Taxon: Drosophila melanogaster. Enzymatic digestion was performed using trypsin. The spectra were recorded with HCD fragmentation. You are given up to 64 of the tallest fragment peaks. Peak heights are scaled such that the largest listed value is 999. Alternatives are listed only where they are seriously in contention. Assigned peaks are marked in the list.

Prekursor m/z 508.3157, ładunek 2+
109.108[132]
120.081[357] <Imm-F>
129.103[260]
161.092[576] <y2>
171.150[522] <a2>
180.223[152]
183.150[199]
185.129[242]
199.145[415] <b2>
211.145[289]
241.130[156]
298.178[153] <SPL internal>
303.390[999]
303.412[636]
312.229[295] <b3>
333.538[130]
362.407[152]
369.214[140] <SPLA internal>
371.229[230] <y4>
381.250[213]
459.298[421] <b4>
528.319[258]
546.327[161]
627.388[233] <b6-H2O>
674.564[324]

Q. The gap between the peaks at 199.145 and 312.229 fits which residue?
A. The two peaks differ by 113.084; this matches leucine or isoleucine (L/I), residue mass 113.084.

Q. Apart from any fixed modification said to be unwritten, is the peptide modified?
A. The answer is no.

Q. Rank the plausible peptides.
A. VVLFVSPLAA
Probability: 0.99

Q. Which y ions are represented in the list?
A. y2 and y4.

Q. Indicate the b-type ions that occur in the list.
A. b2, b3 and b4.

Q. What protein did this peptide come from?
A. MICOS complex subunit Mic60 (Mitofilin, P91928), residues 74 to 83.

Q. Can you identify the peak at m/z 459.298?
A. m/z 459.298, ion b4, the first 4 residues (VVLF), charge 1+.